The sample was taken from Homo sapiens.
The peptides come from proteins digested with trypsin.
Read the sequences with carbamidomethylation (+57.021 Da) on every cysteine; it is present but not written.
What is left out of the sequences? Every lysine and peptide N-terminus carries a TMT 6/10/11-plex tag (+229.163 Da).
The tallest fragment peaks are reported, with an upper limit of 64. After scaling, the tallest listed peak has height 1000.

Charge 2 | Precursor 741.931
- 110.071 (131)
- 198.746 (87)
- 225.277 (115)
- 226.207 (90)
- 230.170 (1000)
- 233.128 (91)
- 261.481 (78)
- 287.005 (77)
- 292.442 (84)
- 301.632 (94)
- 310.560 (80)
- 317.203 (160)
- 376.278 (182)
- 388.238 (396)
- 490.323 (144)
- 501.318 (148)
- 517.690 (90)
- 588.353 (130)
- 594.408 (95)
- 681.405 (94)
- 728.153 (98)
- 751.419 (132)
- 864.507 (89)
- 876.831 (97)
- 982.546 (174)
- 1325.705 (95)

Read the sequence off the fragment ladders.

For precursor m/z 741.931 and charge 2+: neutral mass 1481.847 Da.

y series, C-terminal residue first, counted from water plus a proton (19.018):
y1 376.278: +357.260 = K(+229.16)
y2 490.323: +114.045 = N
y 982.546: +492.223 = a gap, left open
Intact peptide (MH+) less the final y ion: 500.31 = maybe D + R, after taking off the terminal +229.16; order not shown

b series (read from the N-terminus; start 1.007, a proton):
b1 317.203: +316.196 = S with the terminal +229.16
b2 388.238: +71.035 = A
b3 501.318: +113.080 = L/I
b4 588.353: +87.035 = S
b5 751.419: +163.066 = Y
b6 864.507: +113.088 = L/I
How far from the last b ion to MH+ minus water? 600.34 = a gap, left open

From b 864.507, y 490.323 and the neutral mass: 129.03 = E

Peptide matched to the spectrum: SALSYLENK, computed mass 1481.850 Da. The steps do not tell L from I, so the letters chosen there are not shown by the ladders.

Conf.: 99%
What each peak is: 230.170 -> tag ion, 317.203 -> b1, 376.278 -> y1, 388.238 -> b2, 490.323 -> y2, 501.318 -> b3, 588.353 -> b4, 751.419 -> b5, 864.507 -> b6, 982.546 -> y6